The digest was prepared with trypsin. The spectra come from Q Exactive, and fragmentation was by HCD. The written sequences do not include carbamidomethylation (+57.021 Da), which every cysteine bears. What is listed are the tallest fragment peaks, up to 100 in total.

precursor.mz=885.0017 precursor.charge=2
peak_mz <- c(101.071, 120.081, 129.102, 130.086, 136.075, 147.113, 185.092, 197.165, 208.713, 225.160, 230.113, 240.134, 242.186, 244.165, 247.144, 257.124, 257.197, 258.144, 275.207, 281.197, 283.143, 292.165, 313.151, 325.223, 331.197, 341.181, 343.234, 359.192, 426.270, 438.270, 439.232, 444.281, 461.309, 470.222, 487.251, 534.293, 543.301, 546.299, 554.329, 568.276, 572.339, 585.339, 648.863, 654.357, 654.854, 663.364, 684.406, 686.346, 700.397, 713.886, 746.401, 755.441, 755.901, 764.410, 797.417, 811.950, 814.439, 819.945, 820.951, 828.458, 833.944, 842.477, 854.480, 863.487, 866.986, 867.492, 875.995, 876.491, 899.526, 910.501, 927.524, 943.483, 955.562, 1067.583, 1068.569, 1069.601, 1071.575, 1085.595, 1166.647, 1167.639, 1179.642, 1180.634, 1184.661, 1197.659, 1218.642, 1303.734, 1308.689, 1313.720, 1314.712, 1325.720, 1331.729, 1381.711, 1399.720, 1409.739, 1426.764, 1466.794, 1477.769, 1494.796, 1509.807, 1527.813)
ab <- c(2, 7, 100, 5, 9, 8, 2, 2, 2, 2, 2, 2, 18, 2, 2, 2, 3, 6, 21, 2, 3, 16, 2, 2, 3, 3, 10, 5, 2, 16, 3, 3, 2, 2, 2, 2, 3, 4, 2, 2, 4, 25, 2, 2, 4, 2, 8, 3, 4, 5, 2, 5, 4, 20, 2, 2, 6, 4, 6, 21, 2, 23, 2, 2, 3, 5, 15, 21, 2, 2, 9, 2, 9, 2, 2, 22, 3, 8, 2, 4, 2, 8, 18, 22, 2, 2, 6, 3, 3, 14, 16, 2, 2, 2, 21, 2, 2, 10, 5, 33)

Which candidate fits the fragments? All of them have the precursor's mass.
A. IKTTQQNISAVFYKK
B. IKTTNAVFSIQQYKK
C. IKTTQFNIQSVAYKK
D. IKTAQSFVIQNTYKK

Final answer: A, IKTTQQNISAVFYKK. Looking at matched b and y ions, we get 30 for A, 16 for B, 18 for C and 13 for D.

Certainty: 99%
Ions assigned:
| m/z | ion |
|---|---|
| 101.071 | imm(Q) |
| 120.081 | imm(F) |
| 129.102 | y1-H2O |
| 130.086 | y1-NH3 |
| 136.075 | imm(Y) |
| 147.113 | y1 |
| 225.160 | b2-NH3 |
| 230.113 | internal-TQ |
| 240.134 | internal-SAV-H2O |
| 242.186 | b2 |
| 247.144 | internal-VF |
| 257.124 | internal-QQ |
| 257.197 | y2-H2O |
| 258.144 | internal-SAV |
| 275.207 | y2 |
| 292.165 | internal-YK |
| 325.223 | b3-H2O |
| 331.197 | internal-KTT |
| 343.234 | b3 |
| 426.270 | b4-H2O |
| 438.270 | y3 |
| 439.232 | internal-FYK |
| 444.281 | b4 |
| 534.293 | b10-H2O 2+ |
| 543.301 | b10 2+ |
| 554.329 | b5-H2O |
| 572.339 | b5 |
| 585.339 | y4 |
| 654.357 | y11-H2O 2+ |
| 654.854 | y11-NH3 2+ |
| 663.364 | y11 2+ |
| 684.406 | y5 |
| 700.397 | b6 |
| 713.886 | y12 2+ |
| 755.441 | y6 |
| 755.901 | y13-NH3 2+ |
| 764.410 | y13 2+ |
| 797.417 | b7-NH3 |
| 811.950 | b14 2+ |
| 814.439 | b7 |
| 819.945 | y14-NH3 2+ |
| 828.458 | y14 2+ |
| 842.477 | y7 |
| 875.995 | precursor-H2O 2+ |
| 876.491 | precursor-NH3 2+ |
| 899.526 | a8 |
| 910.501 | b8-NH3 |
| 927.524 | b8 |
| 955.562 | y8 |
| 1067.583 | b10-H2O |
| 1068.569 | b10-NH3 |
| 1069.601 | y9 |
| 1085.595 | b10 |
| 1166.647 | b11-H2O |
| 1167.639 | b11-NH3 |
| 1179.642 | y10-H2O |
| 1180.634 | y10-NH3 |
| 1184.661 | b11 |
| 1197.659 | y10 |
| 1303.734 | a12 |
| 1308.689 | y11-NH3 |
| 1313.720 | b12-H2O |
| 1314.712 | b12-NH3 |
| 1325.720 | y11 |
| 1331.729 | b12 |
| 1409.739 | y12-NH3 |
| 1426.764 | y12 |
| 1466.794 | a13 |
| 1477.769 | b13-NH3 |
| 1494.796 | b13 |
| 1509.807 | y13-H2O |
| 1527.813 | y13 |